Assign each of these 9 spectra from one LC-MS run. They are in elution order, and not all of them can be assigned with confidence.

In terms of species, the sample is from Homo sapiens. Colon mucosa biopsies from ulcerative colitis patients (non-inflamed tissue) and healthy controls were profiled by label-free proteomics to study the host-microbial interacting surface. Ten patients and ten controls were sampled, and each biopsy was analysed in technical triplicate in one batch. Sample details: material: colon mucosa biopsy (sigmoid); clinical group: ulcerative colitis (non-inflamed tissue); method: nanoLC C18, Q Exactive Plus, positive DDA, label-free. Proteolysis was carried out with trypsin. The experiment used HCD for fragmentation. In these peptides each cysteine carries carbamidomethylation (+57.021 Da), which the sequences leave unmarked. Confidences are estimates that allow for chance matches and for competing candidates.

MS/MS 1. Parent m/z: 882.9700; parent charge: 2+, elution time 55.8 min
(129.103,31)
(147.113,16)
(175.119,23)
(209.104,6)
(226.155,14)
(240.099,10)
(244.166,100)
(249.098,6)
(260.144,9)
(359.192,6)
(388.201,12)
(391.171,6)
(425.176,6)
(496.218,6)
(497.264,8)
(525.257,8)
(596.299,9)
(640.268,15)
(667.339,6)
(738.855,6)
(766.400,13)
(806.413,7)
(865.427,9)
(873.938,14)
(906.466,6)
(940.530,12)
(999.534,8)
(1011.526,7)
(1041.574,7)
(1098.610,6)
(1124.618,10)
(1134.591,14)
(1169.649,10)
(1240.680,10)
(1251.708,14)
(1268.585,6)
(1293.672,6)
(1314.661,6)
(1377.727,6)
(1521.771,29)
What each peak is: y1-H2O 129.10 | y1 147.11 | int. HA 209.10 | y2-H2O 226.16 | y2 244.17 | b2 260.14 | y3 359.19 | b3 388.20 | a4 497.26 | b4 525.26 | b5 596.30 | b6 667.34 | b7 766.40 | y9 999.53 | y10 1098.61 | y11 1169.65 | y12 1240.68 | b12 1293.67 | y13 1377.73 | b14 1521.77
Top hit: MKQHAAVLEEGVLDPK
Conf.: high, 99%
Lower-ranked matches: none

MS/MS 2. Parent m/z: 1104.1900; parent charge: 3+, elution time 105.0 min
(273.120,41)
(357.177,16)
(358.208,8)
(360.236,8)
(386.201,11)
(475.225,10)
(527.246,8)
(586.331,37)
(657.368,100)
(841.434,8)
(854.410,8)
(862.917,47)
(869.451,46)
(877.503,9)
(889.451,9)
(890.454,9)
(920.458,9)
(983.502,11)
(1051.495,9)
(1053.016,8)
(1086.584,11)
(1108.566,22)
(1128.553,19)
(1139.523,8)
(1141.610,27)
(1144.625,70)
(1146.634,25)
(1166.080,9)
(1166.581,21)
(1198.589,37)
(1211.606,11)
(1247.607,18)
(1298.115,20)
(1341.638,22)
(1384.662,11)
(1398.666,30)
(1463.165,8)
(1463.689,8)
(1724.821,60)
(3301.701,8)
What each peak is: b3 273.12 | int. NLE 357.18 | a4 358.21 | y3 360.24 | b4 386.20 | int. PKDAD 527.25 | y5 586.33 | y6 657.37 | y16-NH3²⁺ 854.41 | y16²⁺ 862.92 | y8 869.45 | y9 983.50 | y19²⁺ 1051.50 | y11 1198.59 | y13 1384.66 | y25²⁺ 1398.67 | y26²⁺ 1463.17 | y16 1724.82
Top hit: ASNLEN[+0.9840]STYDLYTIPKDADSQNPDAPEGKR
Conf.: medium, 70%
Lower-ranked matches: ASNLENSTYDLYTIPKDADSQNPDAPEGKR via the M+1 peak (very low, 20%)

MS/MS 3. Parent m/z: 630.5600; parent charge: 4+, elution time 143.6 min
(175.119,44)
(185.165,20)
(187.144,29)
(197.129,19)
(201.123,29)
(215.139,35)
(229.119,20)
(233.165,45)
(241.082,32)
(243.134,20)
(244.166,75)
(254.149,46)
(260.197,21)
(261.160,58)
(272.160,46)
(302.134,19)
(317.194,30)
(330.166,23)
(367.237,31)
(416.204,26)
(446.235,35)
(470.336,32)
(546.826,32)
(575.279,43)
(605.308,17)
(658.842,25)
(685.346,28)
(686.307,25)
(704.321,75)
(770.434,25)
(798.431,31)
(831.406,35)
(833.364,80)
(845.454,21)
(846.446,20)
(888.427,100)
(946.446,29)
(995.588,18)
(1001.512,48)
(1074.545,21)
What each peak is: y1 175.12 | y3 317.19 | y4 446.24 | y5 575.28 | b11²⁺ 658.84 | y6-H2O 686.31 | y6 704.32 | y7 833.36 | y8 946.45 | b9 1074.55
Top hit: KKMAQQMLDLEEQLEEEEAAR
Conf.: high, 99%
Lower-ranked matches: none

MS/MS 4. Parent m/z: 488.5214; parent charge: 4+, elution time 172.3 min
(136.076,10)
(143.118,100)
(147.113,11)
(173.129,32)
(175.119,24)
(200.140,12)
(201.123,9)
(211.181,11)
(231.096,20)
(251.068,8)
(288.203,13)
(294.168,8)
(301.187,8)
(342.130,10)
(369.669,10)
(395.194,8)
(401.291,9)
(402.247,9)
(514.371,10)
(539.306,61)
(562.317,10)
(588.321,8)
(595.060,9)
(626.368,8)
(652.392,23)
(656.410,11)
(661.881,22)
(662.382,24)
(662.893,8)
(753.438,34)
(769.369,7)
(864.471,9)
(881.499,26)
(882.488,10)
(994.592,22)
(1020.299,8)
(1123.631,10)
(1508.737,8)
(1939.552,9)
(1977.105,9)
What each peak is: a2 143.12 | int. TV-CO 173.13 | y1 175.12 | int. AK 200.14 | int. TV 201.12 | int. ET 231.10 | y2 288.20 | y3 402.25 | y4 539.31 | y9²⁺ 562.32 | y10²⁺ 626.37 | y5 652.39 | y11²⁺ 661.88 | y11²⁺ iso1 662.38 | y6 753.44 | y7-NH3 864.47 | y7 881.50 | y8 994.59 | y9 1123.63
Top hit: GLEETVAKELQTLHNLR
Conf.: high, 99%
Lower-ranked matches: none

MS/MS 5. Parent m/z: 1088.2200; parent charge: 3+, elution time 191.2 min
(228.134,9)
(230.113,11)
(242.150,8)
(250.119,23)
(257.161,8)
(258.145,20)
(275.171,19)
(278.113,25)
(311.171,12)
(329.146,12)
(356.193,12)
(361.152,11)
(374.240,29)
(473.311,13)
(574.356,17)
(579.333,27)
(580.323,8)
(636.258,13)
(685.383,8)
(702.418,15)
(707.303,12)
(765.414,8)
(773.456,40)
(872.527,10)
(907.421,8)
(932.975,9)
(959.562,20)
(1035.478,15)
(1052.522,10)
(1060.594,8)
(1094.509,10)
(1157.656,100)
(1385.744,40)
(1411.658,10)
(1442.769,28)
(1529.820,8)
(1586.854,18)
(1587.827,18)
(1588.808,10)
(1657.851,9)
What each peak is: int. NL 228.13 | int. TQ 230.11 | int. LQ 242.15 | a2 250.12 | y2-H2O 257.16 | y2-NH3 258.15 | y2 275.17 | b2 278.11 | int. QEA 329.15 | int. LQN 356.19 | b3-H2O 361.15 | y3 374.24 | y4 473.31 | y5 574.36 | y11²⁺ 579.33 | b5 636.26 | y6-NH3 685.38 | y6 702.42 | b6 707.30 | y15²⁺ 765.41 | y7 773.46 | y8 872.53 | b8 907.42 | y9 959.56 | b10 1035.48 | y10 1060.59 | y11 1157.66 | y13 1385.74 | y14 1442.77 | y15 1529.82 | y17 1657.85
Top hit: NYTQEASLGALQNLTAGSGPMPTSVAQTVVQK via the M+1 peak
Conf.: low, 60%
Lower-ranked matches: NYTQEASLGALQN[+0.9840]LTAGSGPMPTSVAQTVVQK (very low, 20%); NYTQEASLGALQ[+0.9840]NLTAGSGPMPTSVAQTVVQK (very low, 10%)

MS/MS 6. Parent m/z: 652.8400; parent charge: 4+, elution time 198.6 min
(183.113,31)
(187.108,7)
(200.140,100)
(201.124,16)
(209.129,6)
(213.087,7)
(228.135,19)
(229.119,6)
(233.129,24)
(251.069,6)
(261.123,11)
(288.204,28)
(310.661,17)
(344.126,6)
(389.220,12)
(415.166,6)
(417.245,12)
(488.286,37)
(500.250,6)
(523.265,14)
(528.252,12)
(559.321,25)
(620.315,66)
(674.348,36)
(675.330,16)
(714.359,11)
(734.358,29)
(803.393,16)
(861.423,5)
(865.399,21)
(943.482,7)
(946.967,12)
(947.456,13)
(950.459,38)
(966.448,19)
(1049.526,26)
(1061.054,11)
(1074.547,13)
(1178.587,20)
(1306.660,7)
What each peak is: int. VT-H2O 183.11 | a2 200.14 | int. VT 201.12 | y3²⁺ 209.13 | b2 228.14 | int. EV 229.12 | int. PY-CO 233.13 | int. PY 261.12 | y2 288.20 | int. PYK 389.22 | y3 417.25 | y4 488.29 | y5 559.32 | y6 674.35 | y7 803.39 | y16²⁺ 946.97 | y8 950.46 | y9 1049.53 | y10 1178.59 | y11 1306.66
Top hit: NLPYKVTQDELKEVFEDAAEIR via the M+1 peak
Conf.: fairly high, 90%
Lower-ranked matches: none

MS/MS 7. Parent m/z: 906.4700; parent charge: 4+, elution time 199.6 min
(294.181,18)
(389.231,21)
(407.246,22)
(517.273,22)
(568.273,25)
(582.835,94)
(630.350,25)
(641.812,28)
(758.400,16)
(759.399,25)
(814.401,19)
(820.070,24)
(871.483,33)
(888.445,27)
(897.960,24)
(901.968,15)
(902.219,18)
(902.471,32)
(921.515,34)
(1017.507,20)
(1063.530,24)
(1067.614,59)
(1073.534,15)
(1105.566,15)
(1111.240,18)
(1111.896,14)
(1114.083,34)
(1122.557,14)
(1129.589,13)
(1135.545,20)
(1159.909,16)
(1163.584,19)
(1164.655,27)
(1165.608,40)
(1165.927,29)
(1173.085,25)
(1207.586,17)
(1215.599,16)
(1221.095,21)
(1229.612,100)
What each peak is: int. PPV 294.18 | b10²⁺ 568.27 | y10²⁺ 582.84 | y5 630.35 | b11²⁺ 641.81 | y6 758.40 | y6 iso1 759.40 | b14-H2O²⁺ 814.40 | b21³⁺ 820.07 | y7 871.48 | parent-NH3⁴⁺ 901.97 | parent-NH3⁴⁺ iso1 902.22 | parent-NH3⁴⁺ iso2 902.47 | y9 1067.61 | y19-NH3²⁺ 1105.57 | y19²⁺ 1114.08 | b10 1135.55 | b20-H2O²⁺ 1163.58 | y10 1164.66 | b21-NH3²⁺ 1221.10 | b21²⁺ 1229.61
Top hit: KYEGGRELSDFISYLQREATNPPVIQEEKPK via the M+1 peak
Conf.: fairly high, 85%
Lower-ranked matches: none

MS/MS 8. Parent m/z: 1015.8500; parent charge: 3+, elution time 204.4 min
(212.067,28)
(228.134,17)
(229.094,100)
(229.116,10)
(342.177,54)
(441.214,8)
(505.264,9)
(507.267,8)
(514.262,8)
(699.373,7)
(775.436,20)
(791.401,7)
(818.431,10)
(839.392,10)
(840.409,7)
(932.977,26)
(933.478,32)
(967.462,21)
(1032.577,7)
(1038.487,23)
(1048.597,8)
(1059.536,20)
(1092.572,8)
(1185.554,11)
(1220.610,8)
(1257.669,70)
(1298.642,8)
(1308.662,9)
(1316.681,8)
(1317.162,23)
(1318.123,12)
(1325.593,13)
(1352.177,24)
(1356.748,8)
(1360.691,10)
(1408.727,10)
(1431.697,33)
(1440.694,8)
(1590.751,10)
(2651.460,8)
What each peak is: b2-NH3 212.07 | int. NL 228.13 | b2 229.09 | b3 342.18 | y5 505.26 | b13-NH3²⁺ 699.37 | y8 839.39 | y9 967.46 | y10 1038.49 | y11 1185.55 | y12 1298.64 | y24²⁺ 1316.68 | y25²⁺ 1352.18 | y26²⁺ 1408.73 | b27-H2O²⁺ 1440.69
Top hit: NNLAGAEELFARKFNALFAQGNYSEAAK via the M+1 peak
Conf.: fairly high, 90%
Lower-ranked matches: none

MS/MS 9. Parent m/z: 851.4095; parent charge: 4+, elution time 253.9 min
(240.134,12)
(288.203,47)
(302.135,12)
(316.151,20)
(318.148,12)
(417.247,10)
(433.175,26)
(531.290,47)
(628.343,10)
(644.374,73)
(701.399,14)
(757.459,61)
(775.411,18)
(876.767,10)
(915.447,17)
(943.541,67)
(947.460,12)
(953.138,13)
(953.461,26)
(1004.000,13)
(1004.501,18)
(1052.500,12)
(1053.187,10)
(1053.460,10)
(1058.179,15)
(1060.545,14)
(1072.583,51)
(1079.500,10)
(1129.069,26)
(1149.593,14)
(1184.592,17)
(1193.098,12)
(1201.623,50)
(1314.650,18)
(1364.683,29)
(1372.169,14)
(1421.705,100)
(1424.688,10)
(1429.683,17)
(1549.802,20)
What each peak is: y2 288.20 | int. VSD 302.14 | int. SDI 316.15 | b3 318.15 | y3 417.25 | b4 433.18 | y4 531.29 | y5 644.37 | y6 757.46 | y12²⁺ 775.41 | y21³⁺ 876.77 | y7 943.54 | y23³⁺ 953.14 | y16²⁺ 1004.00 | y16²⁺ iso1 1004.50 | y26³⁺ 1058.18 | y17²⁺ 1060.55 | y8 1072.58 | y18²⁺ 1129.07 | y9-NH3 1184.59 | y19²⁺ 1193.10 | y9 1201.62 | y21²⁺ 1314.65 | y10 1364.68 | y22²⁺ 1372.17 | y11 1421.71 | y12 1549.80
Top hit: MVSDINN[+0.9840]GWQHLEQAEKGYEEWLLNEIR
Conf.: fairly high, 95%
Lower-ranked matches: none